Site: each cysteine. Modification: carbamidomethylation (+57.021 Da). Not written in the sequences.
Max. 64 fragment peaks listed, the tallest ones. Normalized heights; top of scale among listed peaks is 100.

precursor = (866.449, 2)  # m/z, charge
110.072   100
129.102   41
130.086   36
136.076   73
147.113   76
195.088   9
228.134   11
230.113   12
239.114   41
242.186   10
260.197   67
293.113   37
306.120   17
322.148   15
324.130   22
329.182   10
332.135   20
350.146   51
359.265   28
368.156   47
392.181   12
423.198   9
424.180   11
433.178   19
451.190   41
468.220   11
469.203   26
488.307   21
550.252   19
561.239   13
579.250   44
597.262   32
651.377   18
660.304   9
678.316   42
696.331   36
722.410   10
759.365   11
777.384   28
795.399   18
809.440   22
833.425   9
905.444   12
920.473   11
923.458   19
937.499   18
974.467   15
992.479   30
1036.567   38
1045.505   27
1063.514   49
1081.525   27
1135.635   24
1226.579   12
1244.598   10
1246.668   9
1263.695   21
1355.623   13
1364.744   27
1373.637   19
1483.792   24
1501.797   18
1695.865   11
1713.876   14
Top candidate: ETHTQVVQSAYEVIK (very high, 99%)
Mods: none
Matched intensity: 85%
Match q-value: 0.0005
Observed mass: 1730.883 Da
Residues the ladder does not order: E1-T2
Matched peaks: H immonium (110.072), y1-H2O (129.102), y1-NH3 (130.086), Y immonium (136.076), y1 (147.113), internal-QV (228.134), internal-TQ (230.113), internal-TH (239.114), y2-H2O (242.186), y2 (260.197), internal-YE (293.113), internal-TQV (329.182), b3-H2O (350.146), y3 (359.265), b3 (368.156), internal-YEV (392.181), b4-H2O (451.190), internal-THTQ (468.220), b4 (469.203), y4 (488.307), b5-H2O (579.250), b5 (597.262), y5 (651.377), b6-H2O (678.316), b6 (696.331), y6 (722.410), b7-H2O (777.384), b7 (795.399), y7 (809.440), b8-H2O (905.444), y8-NH3 (920.473), b8 (923.458), y8 (937.499), b9-H2O (992.479), y9 (1036.567), b10-H2O (1063.514), b10 (1081.525), y10 (1135.635), b11-H2O (1226.579), b11 (1244.598), y11-NH3 (1246.668), y11 (1263.695), b12-H2O (1355.623), y12 (1364.744), b12 (1373.637), y13-H2O (1483.792), y13 (1501.797)

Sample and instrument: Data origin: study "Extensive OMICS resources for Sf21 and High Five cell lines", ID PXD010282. Species in the dataset: Spodoptera frugiperda and Trichoplusia ni. The peptides come from proteins digested with trypsin. These are deconvoluted peaks, so an ion of higher charge, the precursor included, can appear at its 1+ m/z.